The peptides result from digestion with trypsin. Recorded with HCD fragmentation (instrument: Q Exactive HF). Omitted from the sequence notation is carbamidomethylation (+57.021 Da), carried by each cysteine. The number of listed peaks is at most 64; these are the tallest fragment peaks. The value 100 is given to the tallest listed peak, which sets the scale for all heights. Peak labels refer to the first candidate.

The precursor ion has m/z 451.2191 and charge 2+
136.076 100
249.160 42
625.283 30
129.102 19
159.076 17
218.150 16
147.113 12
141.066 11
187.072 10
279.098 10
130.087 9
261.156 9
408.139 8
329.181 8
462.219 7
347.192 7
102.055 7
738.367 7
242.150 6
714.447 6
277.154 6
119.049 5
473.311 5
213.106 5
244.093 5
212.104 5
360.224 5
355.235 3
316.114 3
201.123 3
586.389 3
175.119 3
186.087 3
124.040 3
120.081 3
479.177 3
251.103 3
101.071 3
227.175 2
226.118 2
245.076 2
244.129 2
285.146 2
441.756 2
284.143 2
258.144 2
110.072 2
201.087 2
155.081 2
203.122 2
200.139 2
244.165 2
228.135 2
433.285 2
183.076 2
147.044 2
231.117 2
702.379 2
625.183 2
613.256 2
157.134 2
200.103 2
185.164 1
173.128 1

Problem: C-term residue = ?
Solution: K, lysine.

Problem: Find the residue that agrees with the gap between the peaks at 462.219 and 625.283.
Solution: Delta = 163.064; match: tyrosine (Y) (residue mass 163.063).

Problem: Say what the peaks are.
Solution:
m/z 147.113: y1 +K
m/z 218.150: y2 +A
m/z 347.192: y3 +E
m/z 462.219: y4 +D
m/z 625.283: y5 +Y
m/z 738.367: y6 +I
m/z 277.154: b2 +YI
m/z 129.102: y1-H2O
m/z 130.087: y1-NH3
m/z 200.139: y2-H2O
m/z 201.123: y2-NH3
m/z 329.181: y3-H2O
m/z 249.160: a2
m/z 183.076: int EA-H2O
m/z 201.087: int EA
m/z 245.076: int DE
m/z 251.103: int YD-CO
m/z 279.098: int YD
m/z 316.114: int DEA
m/z 408.139: int YDE
m/z 479.177: int YDEA
m/z 102.055: immonium E
m/z 136.076: immonium Y

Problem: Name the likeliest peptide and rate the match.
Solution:
#1 YIYDEAK (0.99)